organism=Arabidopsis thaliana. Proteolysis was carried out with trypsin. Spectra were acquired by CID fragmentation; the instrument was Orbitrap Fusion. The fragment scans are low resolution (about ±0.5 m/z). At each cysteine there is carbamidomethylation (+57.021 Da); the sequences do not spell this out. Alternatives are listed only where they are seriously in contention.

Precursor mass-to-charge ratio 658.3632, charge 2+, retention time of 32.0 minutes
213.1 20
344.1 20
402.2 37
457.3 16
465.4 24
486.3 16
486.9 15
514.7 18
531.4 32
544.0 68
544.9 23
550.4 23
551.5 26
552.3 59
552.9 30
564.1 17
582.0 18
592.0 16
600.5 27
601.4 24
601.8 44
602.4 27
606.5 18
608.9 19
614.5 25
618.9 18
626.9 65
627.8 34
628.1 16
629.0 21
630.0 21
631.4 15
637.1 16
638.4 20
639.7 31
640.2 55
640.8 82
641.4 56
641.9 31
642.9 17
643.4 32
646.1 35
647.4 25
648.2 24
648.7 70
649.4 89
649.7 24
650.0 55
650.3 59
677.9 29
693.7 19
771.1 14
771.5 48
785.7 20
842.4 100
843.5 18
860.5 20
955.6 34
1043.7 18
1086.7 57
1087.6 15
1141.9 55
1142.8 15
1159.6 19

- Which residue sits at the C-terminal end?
  That is arginine (R).

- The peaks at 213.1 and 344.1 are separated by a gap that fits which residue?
  With a residue mass of 131.0, methionine (M) matches the gap of 131.0.

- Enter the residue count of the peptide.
  A total of 11 residues.

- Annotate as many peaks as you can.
  402.2 (y3 +ARR), 531.4 (y4 +E), 486.9 (y8 2+), 552.3 (y9 2+ +M), 608.9 (y10 2+ +I), 213.1 (b2 +VI), 344.1 (b3 +M), 457.3 (b4 +L), 785.7 (b7 +AQE), 1141.9 (b10 +EAR), 638.4 (b6-H2O), 649.4 (precursor-H2O 2+), 1142.8 (b10 M+1)

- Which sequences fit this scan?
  {"VIMLAQEEARR": "99%"}

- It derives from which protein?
  Chaperone protein ClpC1, chloroplastic (CLPC1, Q9FI56), residues 105 to 115.

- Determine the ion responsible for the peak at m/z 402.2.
  m/z 402.2 = y3; the last 3 residues (ARR), charge 1+.

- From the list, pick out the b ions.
  b2, b3, b4, b7 and b10.